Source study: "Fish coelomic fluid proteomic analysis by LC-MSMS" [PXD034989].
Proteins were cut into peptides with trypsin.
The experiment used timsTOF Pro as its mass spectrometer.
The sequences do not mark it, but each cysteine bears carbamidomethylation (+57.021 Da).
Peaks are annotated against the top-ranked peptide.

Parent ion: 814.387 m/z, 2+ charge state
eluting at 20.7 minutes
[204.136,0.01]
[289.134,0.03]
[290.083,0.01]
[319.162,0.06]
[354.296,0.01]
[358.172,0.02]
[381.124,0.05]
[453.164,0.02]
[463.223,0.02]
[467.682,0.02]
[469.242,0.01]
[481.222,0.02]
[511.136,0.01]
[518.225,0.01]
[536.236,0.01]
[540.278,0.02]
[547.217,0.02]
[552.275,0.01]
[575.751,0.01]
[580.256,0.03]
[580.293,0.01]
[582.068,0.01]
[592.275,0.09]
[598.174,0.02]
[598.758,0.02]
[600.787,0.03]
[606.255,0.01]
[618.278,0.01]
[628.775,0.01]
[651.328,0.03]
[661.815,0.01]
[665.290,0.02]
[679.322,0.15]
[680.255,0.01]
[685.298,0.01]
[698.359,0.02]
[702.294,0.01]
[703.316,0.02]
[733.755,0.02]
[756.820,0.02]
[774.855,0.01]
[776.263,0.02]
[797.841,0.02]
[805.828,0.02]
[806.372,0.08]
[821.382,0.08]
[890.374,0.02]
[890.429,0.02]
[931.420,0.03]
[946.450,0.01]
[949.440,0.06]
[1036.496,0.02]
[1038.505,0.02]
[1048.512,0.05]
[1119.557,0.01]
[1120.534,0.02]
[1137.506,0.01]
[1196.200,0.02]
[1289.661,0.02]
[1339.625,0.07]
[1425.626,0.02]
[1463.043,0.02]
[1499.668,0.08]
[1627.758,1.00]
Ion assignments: 204.136 [y2] | 289.134 [b2] | 319.162 [y3] | 358.172 [int(QTQ)] | 381.124 [int(CGY)] | 580.256 [b5] | 592.275 [y5] | 598.758 [b10++] | 651.328 [a6] | 661.815 [y12-NH3++] | 679.322 [b6] | 703.316 [y6-NH3] | 821.382 [y7] | 890.429 [b8-H2O] | 931.420 [y8-H2O] | 949.440 [y8] | 1036.496 [b9] | 1048.512 [y9] | 1119.557 [y10] | 1339.625 [y12] | 1499.668 [y13] | 1627.758 [parent]
Suggested sequence: KCGYAVQTQCIDGK 99%
Monoisotopic mass: 1626.7494 Da
Explained intensity: 72%
Observed mass: 1626.759 Da
Order not fixed by the main ion series: G3-Y4, T8-Q9, G13-K14